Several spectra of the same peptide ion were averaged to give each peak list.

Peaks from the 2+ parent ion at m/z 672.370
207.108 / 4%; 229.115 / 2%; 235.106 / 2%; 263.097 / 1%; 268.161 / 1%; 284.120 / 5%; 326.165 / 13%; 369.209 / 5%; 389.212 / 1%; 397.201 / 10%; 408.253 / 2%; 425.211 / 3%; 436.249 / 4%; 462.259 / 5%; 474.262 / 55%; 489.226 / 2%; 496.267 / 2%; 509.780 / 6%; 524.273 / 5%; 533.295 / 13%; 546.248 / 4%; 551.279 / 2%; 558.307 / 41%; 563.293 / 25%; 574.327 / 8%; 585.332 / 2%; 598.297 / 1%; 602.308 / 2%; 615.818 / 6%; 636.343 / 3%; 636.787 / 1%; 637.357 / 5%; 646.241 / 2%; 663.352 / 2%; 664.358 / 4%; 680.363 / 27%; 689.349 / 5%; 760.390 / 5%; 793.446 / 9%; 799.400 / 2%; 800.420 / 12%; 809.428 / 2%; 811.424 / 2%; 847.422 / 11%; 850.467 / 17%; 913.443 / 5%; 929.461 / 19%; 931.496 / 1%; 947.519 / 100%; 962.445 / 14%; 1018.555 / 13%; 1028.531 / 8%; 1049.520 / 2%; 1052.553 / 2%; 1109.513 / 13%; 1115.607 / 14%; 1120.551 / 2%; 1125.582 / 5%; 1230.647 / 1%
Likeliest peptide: LDPAPGLFAVTSR (firm, 99%)
PTMs: none; Elemental formula: C61H98N16O18; Matched intensity: 66%; Cleavages seen: 9 of 12; Order taken from the database: V10-R13
Ions assigned: y4 at 462.259, y5 +A at 533.295, y6 +F at 680.363, y7 +L at 793.446, y8 +G at 850.467, y9 +P at 947.519, y9^2+ at 474.262, y10 +A at 1018.555, y10^2+ at 509.780, y11 +P at 1115.607, y11^2+ at 558.307, y12^2+ +D at 615.818, b2 +LD at 229.115, b3 +P at 326.165, b4 +A at 397.201, b6 +PG at 551.279, b7 +L at 664.358, b8 +F at 811.424, a4 at 369.209, precursor-H2O^2+ at 663.352, int. PGL at 268.161, int. DPA at 284.120, int. GLFA at 389.212, int. PAPGL at 436.249, int. PGLFAV at 585.332

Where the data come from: Sample origin: Zea mays. The peptide ions were fragmented by CID.